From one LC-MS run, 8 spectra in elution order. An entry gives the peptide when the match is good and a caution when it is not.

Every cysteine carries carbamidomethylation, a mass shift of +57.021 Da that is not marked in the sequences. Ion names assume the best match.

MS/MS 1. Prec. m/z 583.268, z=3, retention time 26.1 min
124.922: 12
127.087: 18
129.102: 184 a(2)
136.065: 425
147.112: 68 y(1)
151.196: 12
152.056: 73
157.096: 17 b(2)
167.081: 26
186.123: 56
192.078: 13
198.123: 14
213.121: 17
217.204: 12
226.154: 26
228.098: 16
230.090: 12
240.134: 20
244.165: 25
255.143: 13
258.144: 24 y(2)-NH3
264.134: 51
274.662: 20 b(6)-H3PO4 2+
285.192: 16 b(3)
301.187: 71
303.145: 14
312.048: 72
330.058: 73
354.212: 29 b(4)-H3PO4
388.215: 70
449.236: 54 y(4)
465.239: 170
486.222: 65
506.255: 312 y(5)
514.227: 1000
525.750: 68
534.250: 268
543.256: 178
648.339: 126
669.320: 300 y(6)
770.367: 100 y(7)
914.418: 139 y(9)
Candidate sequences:
1. VGKS[+79.9663]PPSTGSTYGSSQK, 0.95
Share of listed intensity explained: 30% | Backbone bonds with an ion: 8 of 16 | Specificity: one end was not made by the enzyme

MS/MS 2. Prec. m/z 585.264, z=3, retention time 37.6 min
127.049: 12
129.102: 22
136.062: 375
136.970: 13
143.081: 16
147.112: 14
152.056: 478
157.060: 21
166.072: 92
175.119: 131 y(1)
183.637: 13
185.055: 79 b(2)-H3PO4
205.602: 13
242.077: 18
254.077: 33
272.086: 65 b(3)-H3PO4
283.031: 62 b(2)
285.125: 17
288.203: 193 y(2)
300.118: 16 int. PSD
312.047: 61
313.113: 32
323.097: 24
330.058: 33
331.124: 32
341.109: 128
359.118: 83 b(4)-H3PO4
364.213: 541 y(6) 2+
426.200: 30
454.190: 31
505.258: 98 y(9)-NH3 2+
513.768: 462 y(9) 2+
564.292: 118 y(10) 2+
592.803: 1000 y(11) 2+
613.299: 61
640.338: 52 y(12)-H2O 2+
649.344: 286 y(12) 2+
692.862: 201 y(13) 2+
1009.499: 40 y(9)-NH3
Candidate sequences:
1. S[+79.9663]DSSLGTPSDGRPELR, 0.98
Share of listed intensity explained: 69% | Backbone bonds with an ion: 9 of 15 | Specificity: one end was not made by the enzyme

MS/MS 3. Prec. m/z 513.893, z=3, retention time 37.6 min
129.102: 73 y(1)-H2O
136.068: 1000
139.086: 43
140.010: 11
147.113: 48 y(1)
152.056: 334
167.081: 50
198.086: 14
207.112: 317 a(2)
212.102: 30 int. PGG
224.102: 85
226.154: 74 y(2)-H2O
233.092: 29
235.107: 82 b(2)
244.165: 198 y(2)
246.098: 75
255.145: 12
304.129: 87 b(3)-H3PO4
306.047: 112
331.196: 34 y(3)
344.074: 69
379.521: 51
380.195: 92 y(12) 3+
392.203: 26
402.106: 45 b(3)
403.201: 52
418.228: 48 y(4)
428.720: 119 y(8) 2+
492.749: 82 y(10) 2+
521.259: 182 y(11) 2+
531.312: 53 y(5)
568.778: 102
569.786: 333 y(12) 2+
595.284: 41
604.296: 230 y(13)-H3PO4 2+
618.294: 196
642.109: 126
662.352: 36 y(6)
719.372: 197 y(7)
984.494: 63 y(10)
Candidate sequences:
1. AYS[+79.9663]PGGAHGMLSSPK, 0.99
Share of listed intensity explained: 50% | Backbone bonds with an ion: 12 of 14 | Specificity: one end was not made by the enzyme

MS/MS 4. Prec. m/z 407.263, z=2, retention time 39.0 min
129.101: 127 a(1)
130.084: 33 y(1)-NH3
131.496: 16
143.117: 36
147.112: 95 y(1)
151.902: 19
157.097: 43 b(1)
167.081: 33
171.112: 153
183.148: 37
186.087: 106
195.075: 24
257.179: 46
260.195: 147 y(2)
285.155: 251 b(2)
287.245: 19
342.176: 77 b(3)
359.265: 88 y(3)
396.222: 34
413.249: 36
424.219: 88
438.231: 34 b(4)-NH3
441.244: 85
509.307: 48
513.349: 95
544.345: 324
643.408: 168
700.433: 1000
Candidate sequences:
1. [+43.0058]-LQGLVLK, 0.80

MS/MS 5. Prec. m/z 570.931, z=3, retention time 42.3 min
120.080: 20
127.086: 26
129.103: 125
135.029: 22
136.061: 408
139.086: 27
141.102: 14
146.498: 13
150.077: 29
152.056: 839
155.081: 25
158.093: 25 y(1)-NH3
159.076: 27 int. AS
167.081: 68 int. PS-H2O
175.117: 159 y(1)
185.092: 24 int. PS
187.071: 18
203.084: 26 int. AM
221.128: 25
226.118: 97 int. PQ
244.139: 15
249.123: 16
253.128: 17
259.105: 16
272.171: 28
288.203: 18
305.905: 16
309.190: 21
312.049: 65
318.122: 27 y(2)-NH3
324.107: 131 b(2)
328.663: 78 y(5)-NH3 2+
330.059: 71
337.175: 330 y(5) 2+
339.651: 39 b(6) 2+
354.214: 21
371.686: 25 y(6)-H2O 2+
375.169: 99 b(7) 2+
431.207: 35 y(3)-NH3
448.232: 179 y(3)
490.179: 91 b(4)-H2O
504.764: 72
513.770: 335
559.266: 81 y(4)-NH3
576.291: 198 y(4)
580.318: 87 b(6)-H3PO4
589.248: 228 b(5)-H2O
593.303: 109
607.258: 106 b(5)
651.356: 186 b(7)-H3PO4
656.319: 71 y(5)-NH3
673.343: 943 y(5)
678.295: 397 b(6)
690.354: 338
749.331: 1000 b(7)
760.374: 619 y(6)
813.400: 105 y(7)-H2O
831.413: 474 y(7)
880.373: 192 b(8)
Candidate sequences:
1. RS[+79.9663]PSVAAMASPQLCR, 0.90
2. RSPS[+79.9663]VAAMASPQLCR, 0.10
The doubt is over which residue is modified.
Share of listed intensity explained: 69% | Backbone bonds with an ion: 10 of 14 | Specificity: one end was not made by the enzyme

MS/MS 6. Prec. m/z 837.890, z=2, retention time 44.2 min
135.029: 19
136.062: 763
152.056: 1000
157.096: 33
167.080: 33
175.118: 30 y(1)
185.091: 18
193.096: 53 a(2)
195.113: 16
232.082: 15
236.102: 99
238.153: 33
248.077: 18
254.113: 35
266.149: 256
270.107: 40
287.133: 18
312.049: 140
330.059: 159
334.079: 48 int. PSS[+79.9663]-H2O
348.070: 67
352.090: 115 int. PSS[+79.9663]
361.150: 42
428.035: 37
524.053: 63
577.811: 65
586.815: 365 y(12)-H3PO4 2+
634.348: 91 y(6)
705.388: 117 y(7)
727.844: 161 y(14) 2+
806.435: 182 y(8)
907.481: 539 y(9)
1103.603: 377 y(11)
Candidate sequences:
1. GYPSS[+79.9663]PVTTASGTTLR, 0.90
Share of listed intensity explained: 41% | Backbone bonds with an ion: 7 of 15 | Specificity: one end was not made by the enzyme

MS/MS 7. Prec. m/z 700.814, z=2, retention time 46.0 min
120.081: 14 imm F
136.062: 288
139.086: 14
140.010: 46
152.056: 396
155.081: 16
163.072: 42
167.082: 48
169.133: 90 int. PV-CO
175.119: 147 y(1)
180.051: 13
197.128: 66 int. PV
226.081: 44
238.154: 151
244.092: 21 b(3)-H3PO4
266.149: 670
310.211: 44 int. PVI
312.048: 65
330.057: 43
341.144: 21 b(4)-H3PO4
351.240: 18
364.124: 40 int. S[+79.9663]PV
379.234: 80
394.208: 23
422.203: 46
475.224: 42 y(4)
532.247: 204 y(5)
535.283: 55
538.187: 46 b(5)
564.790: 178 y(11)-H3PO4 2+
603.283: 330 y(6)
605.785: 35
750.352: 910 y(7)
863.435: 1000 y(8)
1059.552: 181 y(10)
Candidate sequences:
1. SSS[+79.9663]PVIFAGGQDR, 0.95
Share of listed intensity explained: 61% | Backbone bonds with an ion: 7 of 12 | Specificity: one end was not made by the enzyme

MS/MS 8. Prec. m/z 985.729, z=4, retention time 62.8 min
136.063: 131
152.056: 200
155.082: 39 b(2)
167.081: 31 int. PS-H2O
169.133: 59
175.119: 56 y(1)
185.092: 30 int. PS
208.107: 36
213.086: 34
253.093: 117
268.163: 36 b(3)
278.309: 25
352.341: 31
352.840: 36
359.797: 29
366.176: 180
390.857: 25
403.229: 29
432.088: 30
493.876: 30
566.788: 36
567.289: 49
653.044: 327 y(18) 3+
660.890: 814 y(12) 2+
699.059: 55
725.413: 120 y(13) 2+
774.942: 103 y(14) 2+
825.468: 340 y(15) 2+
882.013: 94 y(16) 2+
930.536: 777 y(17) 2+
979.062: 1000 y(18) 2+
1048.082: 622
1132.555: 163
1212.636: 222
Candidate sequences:
1. GPLS[+79.9663]QN[+0.9840]GSFGPSPVSGGECSPPLTVEPPVRPLSATLNR, 0.70
2. GPLSQNGSFGPS[+79.9663]PVSGGECSPPLTVEPPVRPLSATLNR with an M+1 precursor, 0.05

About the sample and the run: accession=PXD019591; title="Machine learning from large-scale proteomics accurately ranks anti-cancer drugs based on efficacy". The origin of the sample is Homo sapiens. Experimental condition: material: cancer cell line. The peptides result from digestion with trypsin. Data acquired on Q Exactive Plus.